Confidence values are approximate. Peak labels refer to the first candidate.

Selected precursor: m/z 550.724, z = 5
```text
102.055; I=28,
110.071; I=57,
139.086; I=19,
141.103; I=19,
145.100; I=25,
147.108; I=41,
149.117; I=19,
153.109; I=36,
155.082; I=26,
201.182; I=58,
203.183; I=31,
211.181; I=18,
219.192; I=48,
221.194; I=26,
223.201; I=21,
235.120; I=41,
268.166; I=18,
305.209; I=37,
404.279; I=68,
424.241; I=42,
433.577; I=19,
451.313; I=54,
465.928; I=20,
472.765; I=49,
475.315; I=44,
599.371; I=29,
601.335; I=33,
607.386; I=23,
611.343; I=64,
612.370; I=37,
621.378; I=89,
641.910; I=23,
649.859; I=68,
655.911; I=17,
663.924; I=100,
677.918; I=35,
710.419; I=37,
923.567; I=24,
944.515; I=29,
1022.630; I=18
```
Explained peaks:
102.06  E immonium
110.07  H immonium
155.08  internal PG
235.12  internal PH
268.17  internal PGI
305.21  intact tag
404.28  b1
424.24  y4²⁺
433.58  y9³⁺
451.31  y1
465.93  y10³⁺
472.77  y5²⁺
475.32  b2
601.34  y8²⁺
611.34  y2
612.37  b9-H2O²⁺
621.38  b9²⁺
649.86  y9²⁺
677.92  b10²⁺
710.42  y3
944.52  y5
Best match: [iTRAQ8plex]-VALEGLRPTIPPGISPHVC[Carbamidomethyl]K[iTRAQ8plex] (very strong, 99%)
Modified residues: an iTRAQ 8-plex tag on the N-terminus, carbamidomethylation on C19 and an iTRAQ 8-plex tag on K20
Chemical formula: C110[13C]14H209N33[15N]2O32S
Monoisotopic mass: 2748.5934 Da
Intensity explained: 60%
Backbone bonds with an ion: 11 of 19
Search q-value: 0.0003
From protein: Scaffold protein ILK (ILK, A0A8C2RIQ7)
Residues: 404-423
Species: Capra hircus
Precursor neutral mass: 2748.584 Da
Residues whose order the peaks leave open: L3-T9, G13-S15

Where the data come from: The origin of the sample is Capra hircus. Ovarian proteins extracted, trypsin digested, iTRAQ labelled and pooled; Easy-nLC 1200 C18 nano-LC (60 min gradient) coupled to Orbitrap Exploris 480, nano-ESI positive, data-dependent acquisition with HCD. enzyme=trypsin.